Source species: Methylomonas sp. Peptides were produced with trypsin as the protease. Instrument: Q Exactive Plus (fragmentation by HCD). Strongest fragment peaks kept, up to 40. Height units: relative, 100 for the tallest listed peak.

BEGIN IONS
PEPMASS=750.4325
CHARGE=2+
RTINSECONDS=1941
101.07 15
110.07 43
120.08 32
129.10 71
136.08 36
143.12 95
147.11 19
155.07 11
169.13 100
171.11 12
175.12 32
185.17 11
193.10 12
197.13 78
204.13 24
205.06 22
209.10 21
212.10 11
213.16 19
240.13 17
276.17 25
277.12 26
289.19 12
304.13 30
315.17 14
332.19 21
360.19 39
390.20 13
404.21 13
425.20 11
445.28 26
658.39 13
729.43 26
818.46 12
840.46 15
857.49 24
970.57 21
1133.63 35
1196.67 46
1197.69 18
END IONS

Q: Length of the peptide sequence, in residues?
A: The peptide has 14 residues.

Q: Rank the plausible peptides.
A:
1) AVPVYLQANVLQGK (near certain, 99%)

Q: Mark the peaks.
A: 101.07 [immonium Q] | 129.10 [y1-H2O+] | 136.08 [immonium Y] | 143.12 [a2+] | 147.11 [y1+] | 171.11 [b2+] | 204.13 [y2+] | 315.17 [y3-NH3+] | 332.19 [y3+] | 360.19 [int(PVY)] | 445.28 [y4+] | 658.39 [y6+] | 729.43 [y7+] | 840.46 [y8-NH3+] | 857.49 [y8+] | 970.57 [y9+] | 1133.63 [y10+]